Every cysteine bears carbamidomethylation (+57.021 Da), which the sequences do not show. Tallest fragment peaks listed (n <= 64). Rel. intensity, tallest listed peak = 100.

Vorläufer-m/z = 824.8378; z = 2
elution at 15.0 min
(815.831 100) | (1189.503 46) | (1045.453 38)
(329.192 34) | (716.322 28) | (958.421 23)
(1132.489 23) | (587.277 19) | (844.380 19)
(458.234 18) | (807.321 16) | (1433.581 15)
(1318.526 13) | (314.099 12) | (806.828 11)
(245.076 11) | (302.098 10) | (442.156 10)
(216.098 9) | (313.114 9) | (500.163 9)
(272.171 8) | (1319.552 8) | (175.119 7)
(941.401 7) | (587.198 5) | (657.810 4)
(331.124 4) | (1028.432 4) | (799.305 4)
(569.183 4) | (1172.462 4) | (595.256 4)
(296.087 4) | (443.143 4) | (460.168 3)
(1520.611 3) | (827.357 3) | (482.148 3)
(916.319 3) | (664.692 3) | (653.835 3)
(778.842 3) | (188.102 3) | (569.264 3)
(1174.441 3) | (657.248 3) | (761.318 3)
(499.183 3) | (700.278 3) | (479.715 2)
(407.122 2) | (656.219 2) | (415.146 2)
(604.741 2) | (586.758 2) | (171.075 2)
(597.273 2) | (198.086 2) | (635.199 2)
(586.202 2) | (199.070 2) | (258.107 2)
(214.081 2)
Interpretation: QSDEGSSNQEEEGPR
Estimated confidence: very high, 99%
Monoisotopic mass: 1647.6609 Da; Mass error: +0.1 ppm; Intensity explained: 82%; Observed mass: 1647.661 Da; Order not fixed by the main ion series: none
Matched peaks: 175.119 is y1, 188.102 is a2, 198.086 is b2-H2O, 199.070 is b2-NH3, 216.098 is b2, 245.076 is internal-DE, 258.107 is internal-QE, 272.171 is y2, 302.098 is internal-DEG, 313.114 is b3-H2O, 314.099 is b3-NH3, 329.192 is y3, 331.124 is b3, 442.156 is b4-H2O, 443.143 is b4-NH3, 458.234 is y4, 460.168 is b4, 479.715 is y8^2, 499.183 is b5-H2O, 500.163 is b5-NH3, 569.264 is y5-H2O, 587.198 is b6-NH3, 587.277 is y5, 595.256 is y11^2, 716.322 is y6, 815.831 is precursor-H2O^2, 827.357 is y7-NH3, 844.380 is y7, 916.319 is b9-NH3, 941.401 is y8-NH3, 958.421 is y8, 1028.432 is y9-NH3, 1045.453 is y9, 1132.489 is y10, 1189.503 is y11, 1433.581 is y13, 1520.611 is y14

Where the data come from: The sample was sourced from Homo sapiens. Conditions of this sample: run type: fraction series; strain: Jurkat; material: cell lysate; extract: ubiquitinated peptides (COFRADIC enrichment); method: Q Exactive. The digestion used trypsin. Fragmentation method: HCD.